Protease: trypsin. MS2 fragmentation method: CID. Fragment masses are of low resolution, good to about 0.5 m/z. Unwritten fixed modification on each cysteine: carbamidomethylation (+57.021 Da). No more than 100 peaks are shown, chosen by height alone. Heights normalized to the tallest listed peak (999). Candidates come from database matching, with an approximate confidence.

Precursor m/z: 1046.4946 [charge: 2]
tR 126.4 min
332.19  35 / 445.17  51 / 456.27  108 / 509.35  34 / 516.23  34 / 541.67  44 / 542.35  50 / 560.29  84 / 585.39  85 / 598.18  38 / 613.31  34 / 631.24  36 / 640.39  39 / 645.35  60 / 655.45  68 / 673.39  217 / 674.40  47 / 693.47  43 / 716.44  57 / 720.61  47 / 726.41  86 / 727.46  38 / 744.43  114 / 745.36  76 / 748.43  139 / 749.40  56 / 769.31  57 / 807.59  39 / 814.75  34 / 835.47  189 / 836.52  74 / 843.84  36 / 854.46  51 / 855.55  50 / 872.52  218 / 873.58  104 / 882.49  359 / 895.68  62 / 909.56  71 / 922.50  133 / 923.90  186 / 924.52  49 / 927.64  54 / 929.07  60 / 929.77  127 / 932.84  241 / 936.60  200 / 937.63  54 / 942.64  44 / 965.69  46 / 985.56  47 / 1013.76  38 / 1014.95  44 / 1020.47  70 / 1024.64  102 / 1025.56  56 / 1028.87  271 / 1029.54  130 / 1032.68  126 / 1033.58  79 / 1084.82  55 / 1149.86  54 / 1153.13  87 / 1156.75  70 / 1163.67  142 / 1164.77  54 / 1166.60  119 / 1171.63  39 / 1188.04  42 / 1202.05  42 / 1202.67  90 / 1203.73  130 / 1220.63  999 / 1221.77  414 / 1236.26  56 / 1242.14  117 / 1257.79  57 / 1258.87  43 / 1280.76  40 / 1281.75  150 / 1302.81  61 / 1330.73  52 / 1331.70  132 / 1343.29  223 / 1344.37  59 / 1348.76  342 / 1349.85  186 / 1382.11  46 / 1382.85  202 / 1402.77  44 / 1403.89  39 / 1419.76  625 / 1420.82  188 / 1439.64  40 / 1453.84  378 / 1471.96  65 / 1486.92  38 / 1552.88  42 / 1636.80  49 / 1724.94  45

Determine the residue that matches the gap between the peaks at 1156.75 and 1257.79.
Delta = 101.04; match: threonine (T) (residue mass 101.05).

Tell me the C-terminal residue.
K (lysine).

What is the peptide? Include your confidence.
DITDDIAQGLNTSYETAEK(+8.01)
Conf.: 99%

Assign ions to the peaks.
- b4, 445.17
- y4, 456.27
- b5-18, 542.35
- b5, 560.29
- y5, 585.39
- a6, 645.35
- b6-18, 655.45
- b6, 673.39
- b6 isotope, 674.40
- a7, 716.44
- b7-18, 726.41
- b7-18 isotope, 727.46
- b7, 744.43
- y6, 748.43
- y6 isotope, 749.40
- y7, 835.47
- y7 isotope, 836.52
- b8-18, 854.46
- b8, 872.52
- b8 isotope, 873.58
- y17(2+), 932.84
- y8, 936.60
- y8 isotope, 937.63
- b10-18, 1024.64
- b11, 1156.75
- y10, 1163.67
- y10 isotope, 1164.77
- y11-18, 1202.67
- y11-17, 1203.73
- y11, 1220.63
- y11 isotope, 1221.77
- b12, 1257.79
- b12 isotope, 1258.87
- y12-18, 1330.73
- y12-17, 1331.70
- y12, 1348.76
- y12 isotope, 1349.85
- y13-17, 1402.77
- y13-17 isotope, 1403.89
- y13, 1419.76
- y13 isotope, 1420.82
- b15, 1636.80